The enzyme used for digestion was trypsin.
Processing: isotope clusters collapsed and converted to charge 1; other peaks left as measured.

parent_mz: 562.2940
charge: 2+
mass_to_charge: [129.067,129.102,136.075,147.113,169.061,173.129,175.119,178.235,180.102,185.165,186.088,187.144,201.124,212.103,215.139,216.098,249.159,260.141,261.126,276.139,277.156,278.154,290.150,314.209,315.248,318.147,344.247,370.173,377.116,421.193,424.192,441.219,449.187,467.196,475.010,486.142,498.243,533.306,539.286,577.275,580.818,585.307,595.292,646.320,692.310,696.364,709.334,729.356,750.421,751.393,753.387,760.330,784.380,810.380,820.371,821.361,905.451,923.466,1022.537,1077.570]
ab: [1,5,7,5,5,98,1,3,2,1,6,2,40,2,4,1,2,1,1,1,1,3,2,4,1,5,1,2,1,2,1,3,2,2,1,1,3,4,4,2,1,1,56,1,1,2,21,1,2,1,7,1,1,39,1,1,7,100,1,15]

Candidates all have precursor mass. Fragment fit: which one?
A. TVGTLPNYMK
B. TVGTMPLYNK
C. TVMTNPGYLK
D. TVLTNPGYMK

Result: D, TVLTNPGYMK.

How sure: confident
Ions assigned:
129.102,y1-H2O
136.075,Imm-Y
147.113,y1
173.129,a2
187.144,int(LT-CO)
201.124,b2
212.103,int(NP)
215.139,int(LT)
216.098,int(TN)
260.141,y2-H2O
261.126,y2-NH3
278.154,y2
314.209,b3
318.147,int(PGY)
370.173,int(TNPG)
424.192,y3-NH3
441.219,y3
449.187,int(PGYM)
498.243,y4
595.292,y5
692.310,y6-NH3
709.334,y6
810.380,y7
905.451,y8-H2O
923.466,y8
1022.537,y9